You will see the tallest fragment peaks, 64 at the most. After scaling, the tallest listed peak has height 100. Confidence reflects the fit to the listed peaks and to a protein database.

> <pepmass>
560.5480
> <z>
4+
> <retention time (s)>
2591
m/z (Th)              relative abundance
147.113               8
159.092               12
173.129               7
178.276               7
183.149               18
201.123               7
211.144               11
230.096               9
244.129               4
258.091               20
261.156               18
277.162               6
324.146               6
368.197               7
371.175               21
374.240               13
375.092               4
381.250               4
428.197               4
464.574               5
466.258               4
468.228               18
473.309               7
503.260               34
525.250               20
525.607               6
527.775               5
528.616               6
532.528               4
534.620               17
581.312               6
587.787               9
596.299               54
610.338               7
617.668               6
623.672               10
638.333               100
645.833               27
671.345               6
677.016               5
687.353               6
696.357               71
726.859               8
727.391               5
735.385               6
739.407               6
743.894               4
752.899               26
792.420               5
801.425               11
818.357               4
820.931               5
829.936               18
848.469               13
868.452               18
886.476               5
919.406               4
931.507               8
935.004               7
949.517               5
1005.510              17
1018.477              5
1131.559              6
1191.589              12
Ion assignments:
* 147.11 = y1
* 159.09 = imm W
* 173.13 = int(TV-CO)
* 183.15 = a2
* 201.12 = int(TV)
* 211.14 = b2
* 230.10 = int(PC(cam)-CO)
* 244.13 = y2-NH3
* 258.09 = int(PC(cam))
* 261.16 = y2
* 324.15 = int(WH)
* 371.18 = b3
* 374.24 = y3
* 381.25 = int(LGPL)
* 428.20 = int(C(cam)PLG)
* 464.57 = y11^3
* 468.23 = b4
* 473.31 = y4
* 503.26 = y8^2
* 525.25 = int(PC(cam)PLG)
* 534.62 = y13^3
* 581.31 = b5
* 587.79 = y9-NH3^2
* 596.30 = y9^2
* 610.34 = a6
* 623.67 = y16^3
* 638.33 = b6
* 645.83 = y10^2
* 677.02 = y17^3
* 687.35 = y11-H2O^2
* 696.36 = y11^2
* 735.39 = b7
* 739.41 = y6
* 743.89 = y12-H2O^2
* 752.90 = y12^2
* 792.42 = y13-H2O^2
* 801.43 = y13^2
* 820.93 = y14-H2O^2
* 829.94 = y14^2
* 848.47 = b8
* 868.45 = y7
* 886.48 = y15^2
* 931.51 = b9-H2O
* 935.00 = y16^2
* 949.52 = b9
* 1005.51 = y8
* 1191.59 = y9
Peptide call: LPC(cam)PLGPLTVWHEEHVLNK
Conf.: 90%
Alternative assignments: PLC(cam)PLGPLTVWHEEHVLNK, probability 5%
PTMs: carbamidomethylation on C3 | Molecular formula: C103H159N27O27S | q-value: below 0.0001 | Source protein: Disks large-associated protein 5 (DLGAP5, Q15398) | Protein positions: 379-397 | Order not shown by the fragments: L1-P2, E14-H15

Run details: Organisms in this study: Homo sapiens and Mus musculus. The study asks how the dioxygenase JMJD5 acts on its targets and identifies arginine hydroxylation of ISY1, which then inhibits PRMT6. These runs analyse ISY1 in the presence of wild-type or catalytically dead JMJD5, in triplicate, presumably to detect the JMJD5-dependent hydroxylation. Experimental condition: genotype: JMJD5 catalytically dead mutant. Protein cleavage by trypsin. Mass spectrometer Orbitrap Fusion Lumos, fragmentation HCD.